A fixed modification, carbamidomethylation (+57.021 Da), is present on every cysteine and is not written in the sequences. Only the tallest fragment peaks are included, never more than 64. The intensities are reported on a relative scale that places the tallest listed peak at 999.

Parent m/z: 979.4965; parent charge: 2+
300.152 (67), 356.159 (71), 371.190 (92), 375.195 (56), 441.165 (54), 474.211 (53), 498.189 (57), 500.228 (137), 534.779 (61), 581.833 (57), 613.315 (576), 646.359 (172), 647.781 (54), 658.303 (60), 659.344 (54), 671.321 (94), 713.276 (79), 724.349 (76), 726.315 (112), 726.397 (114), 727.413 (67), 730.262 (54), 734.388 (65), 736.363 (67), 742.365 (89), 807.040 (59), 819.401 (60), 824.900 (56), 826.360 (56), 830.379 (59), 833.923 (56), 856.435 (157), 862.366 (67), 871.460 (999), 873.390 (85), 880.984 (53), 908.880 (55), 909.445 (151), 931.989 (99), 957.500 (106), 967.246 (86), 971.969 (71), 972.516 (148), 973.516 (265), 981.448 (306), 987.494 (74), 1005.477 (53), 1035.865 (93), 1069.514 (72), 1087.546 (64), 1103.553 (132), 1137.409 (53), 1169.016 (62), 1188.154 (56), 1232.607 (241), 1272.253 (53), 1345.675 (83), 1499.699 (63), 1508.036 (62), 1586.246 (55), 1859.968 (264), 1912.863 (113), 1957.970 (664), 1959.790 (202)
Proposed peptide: LAGELELEMTPQGTLAER
Probability: 0.90
Close rivals: none
PTMs: none | Theoretical neutral mass: 1956.9826 Da | Precursor mass error: -2.1 ppm | Share of listed intensity explained: 36% | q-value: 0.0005 | Precursor neutral mass: 1956.978 Da | Termini: one end was not made by the enzyme | Order taken from the database: L1-E4, L5-E6, P11-Q12, G13-L15, A16-R18
Peaks accounted for: GEL internal = 300.152, b4 = 371.190, y3 = 375.195, b6 = 613.315, y6 = 646.359, b7 = 726.397, y8 = 871.460, y9 = 972.516, b10-H2O = 1069.514, b10 = 1087.546, y10 = 1103.553, y11 = 1232.607, y12 = 1345.675

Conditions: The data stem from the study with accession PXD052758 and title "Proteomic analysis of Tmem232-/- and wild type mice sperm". The sample under study is from Mus musculus. Sample conditions: material: sperm from caudal epididymis; time: 8 weeks old; multiplexed genotypes: Tmem232 knockout and wild type. Protease used: trypsin. Acquired on timsTOF Pro. Charge deconvolution was applied to those fragments whose charge was readable.